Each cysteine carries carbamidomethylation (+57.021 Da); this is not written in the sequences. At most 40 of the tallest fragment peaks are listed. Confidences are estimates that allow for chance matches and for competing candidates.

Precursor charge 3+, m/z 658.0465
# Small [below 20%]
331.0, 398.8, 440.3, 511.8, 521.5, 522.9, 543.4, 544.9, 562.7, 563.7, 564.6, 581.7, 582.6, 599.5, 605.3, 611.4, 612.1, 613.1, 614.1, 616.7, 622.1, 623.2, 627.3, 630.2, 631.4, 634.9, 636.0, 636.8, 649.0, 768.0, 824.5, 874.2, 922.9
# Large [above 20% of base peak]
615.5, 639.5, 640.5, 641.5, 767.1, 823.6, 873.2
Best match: GAVVLPNGTGKSQSVLVFAK - 0.90
PTMs: none | Calculated mass: 1971.1153 Da | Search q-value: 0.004 | From protein: Large ribosomal subunit protein uL1 (rplA, P66091) | Position in protein: 61-80 | Taxon: Staphylococcus aureus | Precursor neutral mass: 1971.118 Da
Annotation: 440.3 b5, 511.8 y15+++, 544.9 y10-H2O++, 605.3 b13++, 615.5 y18+++, 649.0 b14++, 767.1 y15++, 823.6 y16++, 873.2 y17++

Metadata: The sample comes from Staphylococcus aureus. Sample conditions: genotype: wild type; treatment: albumin bait; extract: albumin pull-down. Digestion: trypsin. Tandem mass spectra were obtained on LTQ Orbitrap Elite by means of CID fragmentation. Fragment masses are of low resolution, good to about 0.5 m/z.